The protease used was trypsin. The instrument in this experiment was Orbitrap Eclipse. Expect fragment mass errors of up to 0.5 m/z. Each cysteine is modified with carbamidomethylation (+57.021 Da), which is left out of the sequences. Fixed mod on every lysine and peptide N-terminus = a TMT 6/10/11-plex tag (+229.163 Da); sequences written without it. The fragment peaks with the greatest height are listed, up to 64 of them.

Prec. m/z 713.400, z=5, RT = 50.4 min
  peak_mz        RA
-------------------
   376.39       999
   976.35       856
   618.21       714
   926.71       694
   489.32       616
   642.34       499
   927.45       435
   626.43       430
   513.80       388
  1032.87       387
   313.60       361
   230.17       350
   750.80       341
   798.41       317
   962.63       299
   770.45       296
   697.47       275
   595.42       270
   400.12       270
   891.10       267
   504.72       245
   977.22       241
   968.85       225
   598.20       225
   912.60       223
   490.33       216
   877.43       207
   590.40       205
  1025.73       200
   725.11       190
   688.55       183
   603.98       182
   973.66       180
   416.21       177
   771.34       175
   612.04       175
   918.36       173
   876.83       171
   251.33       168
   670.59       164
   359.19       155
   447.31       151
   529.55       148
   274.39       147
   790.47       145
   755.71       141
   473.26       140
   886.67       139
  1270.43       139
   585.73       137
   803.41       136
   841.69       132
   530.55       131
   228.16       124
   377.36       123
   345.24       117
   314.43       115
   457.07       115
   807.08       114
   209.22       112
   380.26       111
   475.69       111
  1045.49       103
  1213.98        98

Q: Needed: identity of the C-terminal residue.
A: It is lysine (K).

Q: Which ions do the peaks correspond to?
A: 376.39 y1 | 489.32 y2 | 626.43 y3 | 697.47 y4 | 798.41 y5 | 670.59 y12(2+) | 750.80 y13(2+) | 807.08 y14(2+) | 1213.98 y21(2+) | 416.21 b1 | 642.34 b3 | 770.45 b4 | 841.69 b11(2+) | 891.10 b12(2+) | 926.71 b13(2+) | 976.35 b14(2+) | 1032.87 b15(2+) | 359.19 y1-NH3 | 1025.73 y8 or b26(3+) | 377.36 y1 isotope | 490.33 y2 isotope | 771.34 b4 isotope

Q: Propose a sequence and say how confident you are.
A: WLLQHTEYRPQVAVICGSGLGGLTAHLK
P(correct): 99%

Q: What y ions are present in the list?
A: y1, y2, y3, y4, y5, y12, y13, y14 and y21.

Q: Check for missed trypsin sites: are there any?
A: Missed cleavages: none.

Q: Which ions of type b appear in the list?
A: b1, b3, b4, b11, b12, b13, b14 and b15.